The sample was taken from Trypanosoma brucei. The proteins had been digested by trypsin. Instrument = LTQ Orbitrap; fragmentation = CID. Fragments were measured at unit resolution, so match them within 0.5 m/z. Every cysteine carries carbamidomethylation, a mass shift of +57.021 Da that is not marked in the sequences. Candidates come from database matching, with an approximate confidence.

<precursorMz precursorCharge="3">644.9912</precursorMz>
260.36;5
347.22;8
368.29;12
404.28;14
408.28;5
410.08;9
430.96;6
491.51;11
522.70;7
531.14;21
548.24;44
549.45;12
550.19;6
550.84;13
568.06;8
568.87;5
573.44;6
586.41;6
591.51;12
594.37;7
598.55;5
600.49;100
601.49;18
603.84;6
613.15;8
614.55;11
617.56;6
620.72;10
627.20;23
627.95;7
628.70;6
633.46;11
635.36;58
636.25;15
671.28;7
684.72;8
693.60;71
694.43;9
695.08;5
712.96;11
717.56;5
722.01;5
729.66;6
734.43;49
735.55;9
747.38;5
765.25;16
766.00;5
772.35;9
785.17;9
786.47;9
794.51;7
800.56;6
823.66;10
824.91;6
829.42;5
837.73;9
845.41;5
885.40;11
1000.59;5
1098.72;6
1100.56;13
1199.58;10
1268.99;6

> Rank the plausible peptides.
{"GAEAADAAEKEGVVSGSGSLK": "99%"}

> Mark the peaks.
y2 at 260.36; y3 at 347.22; y4 at 404.28; y6 at 548.24; y7 at 635.36; y8 at 734.43; b7 at 586.41; b9 at 786.47; b12 at 1100.56; b12 2+ at 550.84; b13 at 1199.58; b13 2+ at 600.49; b15 2+ at 693.60; b16 2+ at 722.01; b17 2+ at 765.25; b19 2+ at 837.73; b13-H2O 2+ at 591.51; b16-H2O 2+ at 712.96; b20-NH3 2+ or b20-H2O 2+ at 885.40; y7 isotope at 636.25; y8 isotope at 735.55

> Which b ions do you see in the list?
b7, b9, b12, b13, b15, b16, b17 and b19.

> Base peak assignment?
Assignment for m/z 600.49: b13 2+, i.e. the first 13 residues (GAEAADAAEKEGV), charge 2+.